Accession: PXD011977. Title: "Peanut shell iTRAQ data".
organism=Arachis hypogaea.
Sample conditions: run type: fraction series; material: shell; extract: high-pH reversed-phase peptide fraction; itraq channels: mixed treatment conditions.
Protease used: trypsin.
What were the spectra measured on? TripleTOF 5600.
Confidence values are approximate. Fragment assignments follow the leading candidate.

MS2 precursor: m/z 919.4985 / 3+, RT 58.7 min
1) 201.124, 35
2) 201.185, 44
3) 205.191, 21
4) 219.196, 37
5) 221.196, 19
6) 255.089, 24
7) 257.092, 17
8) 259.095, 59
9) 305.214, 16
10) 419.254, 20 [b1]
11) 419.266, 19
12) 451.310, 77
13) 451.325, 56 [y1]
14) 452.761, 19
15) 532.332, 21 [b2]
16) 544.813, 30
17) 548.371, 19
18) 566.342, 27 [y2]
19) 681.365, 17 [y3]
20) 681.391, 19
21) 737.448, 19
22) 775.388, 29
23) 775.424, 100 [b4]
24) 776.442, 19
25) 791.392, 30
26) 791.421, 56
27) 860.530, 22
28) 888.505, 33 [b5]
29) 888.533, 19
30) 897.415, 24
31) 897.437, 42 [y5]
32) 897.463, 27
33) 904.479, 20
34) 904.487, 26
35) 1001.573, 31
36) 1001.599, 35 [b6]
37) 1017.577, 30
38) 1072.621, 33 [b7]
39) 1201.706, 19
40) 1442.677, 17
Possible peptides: {"[iTRAQ8plex]-NLQDIIAILGM[Oxidation]DELSEDDK[iTRAQ8plex]": "confident, 99%"}
PTMs: an iTRAQ 8-plex tag on the N-terminus, oxidation on M11 and an iTRAQ 8-plex tag on K19
Chemical formula: C104[13C]14H198N28[15N]2O42S
Share of listed intensity explained: 31%
Precursor neutral mass: 2755.474 Da
Residues whose order the peaks leave open: Q3-D4, I8-L14, S15-E16